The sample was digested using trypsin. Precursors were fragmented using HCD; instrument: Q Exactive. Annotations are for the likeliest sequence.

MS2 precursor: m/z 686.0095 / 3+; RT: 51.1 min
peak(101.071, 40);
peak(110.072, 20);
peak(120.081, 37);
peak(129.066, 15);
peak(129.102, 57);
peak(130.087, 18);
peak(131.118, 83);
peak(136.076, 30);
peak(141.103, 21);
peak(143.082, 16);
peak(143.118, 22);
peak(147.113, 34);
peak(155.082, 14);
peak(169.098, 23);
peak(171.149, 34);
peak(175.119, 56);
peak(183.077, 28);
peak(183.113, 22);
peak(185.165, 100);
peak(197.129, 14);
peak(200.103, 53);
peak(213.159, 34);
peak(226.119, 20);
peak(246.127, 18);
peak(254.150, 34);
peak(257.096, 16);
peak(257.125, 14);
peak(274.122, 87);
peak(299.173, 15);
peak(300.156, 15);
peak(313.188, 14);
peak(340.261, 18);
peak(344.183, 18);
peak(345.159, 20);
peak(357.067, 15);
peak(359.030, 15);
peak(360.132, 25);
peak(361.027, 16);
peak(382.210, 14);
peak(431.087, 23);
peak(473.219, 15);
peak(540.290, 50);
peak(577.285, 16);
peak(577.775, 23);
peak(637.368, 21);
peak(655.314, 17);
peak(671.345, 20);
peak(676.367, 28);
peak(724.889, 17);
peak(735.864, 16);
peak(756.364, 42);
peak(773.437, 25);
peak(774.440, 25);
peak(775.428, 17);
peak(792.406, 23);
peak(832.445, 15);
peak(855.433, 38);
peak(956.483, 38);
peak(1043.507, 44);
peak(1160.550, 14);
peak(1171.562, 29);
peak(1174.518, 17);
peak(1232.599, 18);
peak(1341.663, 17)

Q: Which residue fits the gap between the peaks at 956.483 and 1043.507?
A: The distance between the peaks is 87.024, which fits the residue mass of serine (S), 87.032.

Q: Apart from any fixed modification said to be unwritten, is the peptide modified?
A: Yes, this peptide carries carbamidomethylation on C2.

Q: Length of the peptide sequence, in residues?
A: The peptide has 18 residues.

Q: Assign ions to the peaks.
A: 274.122 -> b2, 175.119 -> y1, 540.290 -> y4, 1043.507 -> y9, 756.364 -> y6, 101.071 -> imm. Q, 855.433 -> y7, 956.483 -> y8, 1171.562 -> y10, 360.132 -> int. C[+57.0215]AQ, 792.406 -> y14 2+, 577.775 -> y10-NH3 2+, 110.072 -> imm. H, 671.345 -> y12 2+, 345.159 -> b3, 246.127 -> a2, 655.314 -> y5, 577.285 -> y10-H2O 2+, 735.864 -> y13 2+, 300.156 -> int. LEG, 299.173 -> int. GLQ, 473.219 -> b4, 313.188 -> int. AQL

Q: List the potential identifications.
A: LC[+57.0215]AQLEGLQSTVTDHVER
Reliability: 0.99

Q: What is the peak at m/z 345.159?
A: The signal at m/z 345.159 corresponds to b3, namely the first 3 residues (LCA), charge 1+.

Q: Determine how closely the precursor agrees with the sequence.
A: The theoretical value, m/z 686.0091, yields a relative error of +0.6 ppm.